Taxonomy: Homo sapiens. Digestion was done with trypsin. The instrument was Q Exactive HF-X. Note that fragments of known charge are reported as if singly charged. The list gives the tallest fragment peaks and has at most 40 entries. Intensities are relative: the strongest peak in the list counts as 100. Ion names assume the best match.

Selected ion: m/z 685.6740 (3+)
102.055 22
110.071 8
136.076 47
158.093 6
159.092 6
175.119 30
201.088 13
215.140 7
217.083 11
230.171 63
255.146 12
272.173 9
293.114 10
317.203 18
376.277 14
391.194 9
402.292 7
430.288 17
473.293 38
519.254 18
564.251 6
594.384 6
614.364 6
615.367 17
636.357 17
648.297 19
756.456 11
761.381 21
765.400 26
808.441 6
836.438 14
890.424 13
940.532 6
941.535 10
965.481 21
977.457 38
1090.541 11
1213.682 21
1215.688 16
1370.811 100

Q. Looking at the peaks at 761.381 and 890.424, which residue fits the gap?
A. That is a gap of 129.043, so it matches glutamate (E) (residue mass 129.043).

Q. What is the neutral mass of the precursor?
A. That works out to 2054.000 Da: (m/z − 1.00728) × 3.

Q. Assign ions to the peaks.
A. 230.17 [cleaved tag] | 136.08 [immonium Y] | 473.29 [b2] | 977.46 [y8] | 175.12 [y1] | 765.40 [b4] | 102.06 [immonium E] | 965.48 [b6] | 761.38 [y6] | 648.30 [y5] | 519.25 [y4] | 636.36 [b3] | 836.44 [b5] | 890.42 [y7] | 201.09 [internal EA] | 217.08 [internal SE] | 1090.54 [y9] | 293.11 [internal YE] | 391.19 [y3] | 808.44 [a5] | 158.09 [y1-NH3]

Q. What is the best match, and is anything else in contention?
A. DK(tmt)YEAELSELEQSER
Probability: 99%

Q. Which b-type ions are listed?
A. b2, b3, b4, b5 and b6.

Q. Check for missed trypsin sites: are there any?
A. 1 in total, after K2.